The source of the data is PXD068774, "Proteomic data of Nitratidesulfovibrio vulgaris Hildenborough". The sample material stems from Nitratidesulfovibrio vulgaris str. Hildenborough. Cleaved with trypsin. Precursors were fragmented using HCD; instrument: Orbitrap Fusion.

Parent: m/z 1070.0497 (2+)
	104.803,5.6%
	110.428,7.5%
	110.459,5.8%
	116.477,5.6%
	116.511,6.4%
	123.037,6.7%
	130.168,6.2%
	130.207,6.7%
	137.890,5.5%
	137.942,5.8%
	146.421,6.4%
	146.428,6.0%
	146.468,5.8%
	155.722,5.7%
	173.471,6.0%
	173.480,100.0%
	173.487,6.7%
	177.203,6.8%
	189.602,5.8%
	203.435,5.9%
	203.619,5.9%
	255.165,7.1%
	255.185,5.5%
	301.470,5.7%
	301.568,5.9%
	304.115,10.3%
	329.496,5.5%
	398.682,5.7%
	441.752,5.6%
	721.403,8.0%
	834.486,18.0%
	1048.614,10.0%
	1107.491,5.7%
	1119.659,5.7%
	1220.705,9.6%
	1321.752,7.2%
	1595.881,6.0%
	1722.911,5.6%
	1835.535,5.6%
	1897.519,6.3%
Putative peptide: TSDIAGDGTTTATILAQAIYR, fairly high, 90%
Modifications: none
Calculated mass: 2138.0855 Da
Error: -0.3 ppm
Backbone bonds with an ion: 8 of 20
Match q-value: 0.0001
Source protein: Chaperonin GroEL (groEL, Q72AL6)
Protein positions: 81-101
Organism: Nitratidesulfovibrio vulgaris
What each peak is: 304.115 is b3+, 721.403 is y6+, 834.486 is y7+, 1048.614 is y9+, 1119.659 is y10+, 1220.705 is y11+, 1321.752 is y12+, 1722.911 is y17+